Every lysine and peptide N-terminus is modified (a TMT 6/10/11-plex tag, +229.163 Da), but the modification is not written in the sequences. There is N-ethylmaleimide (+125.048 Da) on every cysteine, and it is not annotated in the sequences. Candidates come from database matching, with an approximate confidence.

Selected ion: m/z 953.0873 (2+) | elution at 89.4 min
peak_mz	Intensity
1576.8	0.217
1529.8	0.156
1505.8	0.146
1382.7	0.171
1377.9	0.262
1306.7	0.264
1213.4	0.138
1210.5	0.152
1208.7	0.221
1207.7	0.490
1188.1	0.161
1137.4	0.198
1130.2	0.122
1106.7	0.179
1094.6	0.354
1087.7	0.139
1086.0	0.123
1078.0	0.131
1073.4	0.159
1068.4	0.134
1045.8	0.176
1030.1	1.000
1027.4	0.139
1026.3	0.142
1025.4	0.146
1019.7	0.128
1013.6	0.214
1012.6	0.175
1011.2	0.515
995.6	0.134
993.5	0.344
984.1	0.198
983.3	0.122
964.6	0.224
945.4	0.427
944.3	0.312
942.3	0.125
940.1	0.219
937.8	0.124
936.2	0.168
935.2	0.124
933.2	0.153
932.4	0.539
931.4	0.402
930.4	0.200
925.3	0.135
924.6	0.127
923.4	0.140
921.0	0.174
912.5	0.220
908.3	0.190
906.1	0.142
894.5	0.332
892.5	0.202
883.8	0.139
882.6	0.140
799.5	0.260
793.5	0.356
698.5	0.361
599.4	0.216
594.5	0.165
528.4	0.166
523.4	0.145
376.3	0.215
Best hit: VAQAVTLTVAQAFK (confident, 99%)
Molecular formula: C82[13C]8H151N19[15N]2O23
Theoretical neutral mass: 1904.1501 Da
Precursor mass error: +5.2 ppm
Protein: Low density lipoprotein receptor adapter protein 1 (Ldlrap1, Q8C142)
Protein positions: 152-165
Stretches of unproven order: A10-Q11
Annotation:
376.3: y1
523.4: y2
528.4: b3
594.5: y3
599.4: b4
698.5: b5
793.5: y5
799.5: b6
892.5: y6
894.5: b7-18
912.5: b7
944.3: parent-18^2
993.5: y7
995.6: b8-18
1013.6: b8
1094.6: b9-18
1106.7: y8
1207.7: y9
1208.7: y9 13C
1306.7: y10
1377.9: y11
1382.7: b12
1505.8: y12
1529.8: b13
1576.8: y13

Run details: The sample originates from Mus musculus. Digested with trypsin. Acquisition: CID on LTQ Orbitrap Velos. MS2 resolution: low (0.5 m/z tolerance).